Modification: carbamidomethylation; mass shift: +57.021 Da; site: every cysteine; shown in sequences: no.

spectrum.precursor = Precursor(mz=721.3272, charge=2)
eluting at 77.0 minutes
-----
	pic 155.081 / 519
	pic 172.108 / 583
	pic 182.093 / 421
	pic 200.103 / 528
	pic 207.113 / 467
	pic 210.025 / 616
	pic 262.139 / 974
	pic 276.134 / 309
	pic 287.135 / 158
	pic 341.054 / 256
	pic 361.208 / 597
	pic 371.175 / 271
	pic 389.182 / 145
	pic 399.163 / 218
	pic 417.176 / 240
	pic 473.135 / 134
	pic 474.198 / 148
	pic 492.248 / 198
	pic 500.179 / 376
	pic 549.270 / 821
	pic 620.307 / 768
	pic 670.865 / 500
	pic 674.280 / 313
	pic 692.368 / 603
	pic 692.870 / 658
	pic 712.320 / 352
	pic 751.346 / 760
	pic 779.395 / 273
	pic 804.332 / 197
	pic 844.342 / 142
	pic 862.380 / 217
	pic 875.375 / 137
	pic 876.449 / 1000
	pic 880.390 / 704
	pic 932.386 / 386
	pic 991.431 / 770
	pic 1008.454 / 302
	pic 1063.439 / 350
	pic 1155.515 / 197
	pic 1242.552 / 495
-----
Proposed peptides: {"QASFQEMAGMVDK": "near certain, 99%"}
Modified residues: none
Calculated monoisotopic mass: 1440.6377 Da
Bond coverage: 10 of 12
Organism: Salmo salar
Residues the ladder does not order: Q1-A2, D12-K13
Peaks accounted for: 262.139 y2, 361.208 y3, 492.248 y4, 549.270 y5, 620.307 y6, 751.346 y7, 880.390 y8, 1008.454 y9, 1155.515 y10, 1242.552 y11, 200.103 b2, 287.135 b3, 862.380 y8-H2O, 182.093 b2-H2O, 417.176 b4-NH3, 674.280 b6-NH3, 804.332 b7-H2O, 875.375 b8-H2O, 932.386 b9-H2O, 1063.439 b10-H2O, 172.108 a2, 712.320 prec-H2O^2, 276.134 internal FQ

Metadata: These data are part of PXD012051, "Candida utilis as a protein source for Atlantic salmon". Species sampled: Salmo salar. Plasma diluted to 40 µg protein, in-solution trypsin digestion, ZipTip C18 cleanup; nanoLC on 50 cm Acclaim PepMap C18 coupled to Q Exactive, DDA top-10 HCD, label-free MS1 quantification with MaxQuant. Conditions of this sample: material: blood plasma. The proteins underwent trypsin digestion. Note that the instrument was Q Exactive.